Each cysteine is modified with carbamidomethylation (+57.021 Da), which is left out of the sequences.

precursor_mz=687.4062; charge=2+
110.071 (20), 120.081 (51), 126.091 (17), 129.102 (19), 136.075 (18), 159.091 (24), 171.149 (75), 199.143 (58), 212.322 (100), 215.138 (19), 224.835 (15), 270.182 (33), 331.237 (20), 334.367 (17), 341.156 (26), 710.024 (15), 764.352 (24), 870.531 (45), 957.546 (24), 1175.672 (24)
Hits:
#1 VVAFSPVTELK(+56.03)K - low
Measured neutral mass: 1372.798 Da
Ion assignments: a2 at 171.149; b2 at 199.143; Imm-F at 120.081; y7 at 870.531; b3 at 270.182; y10 at 1175.672; y8 at 957.546; y2 at 331.237; y1-H2O at 129.102

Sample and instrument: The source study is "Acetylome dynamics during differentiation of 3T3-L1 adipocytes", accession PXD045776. The sample under study is from Mus musculus. The study follows how protein lysine acetylation changes during differentiation of mouse 3T3-L1 preadipocytes into mature adipocytes. Cells were sampled at the start of differentiation (day 0), an intermediate stage (day 5) and a terminal stage (day 10) in triplicate, and acetylated peptides were enriched and quantified label-free. Urea lysis, reduction, alkylation, trypsin digestion; acetyl-lysine peptide immunoaffinity enrichment (PTMScan kit); label-free nano-LC (C18, 170 min gradient) on Q Exactive HF, positive mode, data-dependent top 10 acquisition. Conditions of this sample: strain: 3T3-L1; material: differentiating adipocyte cells; extract: acetyl-lysine peptide immunoaffinity enrichment. Digested with trypsin. Instrument of acquisition: Q Exactive HF.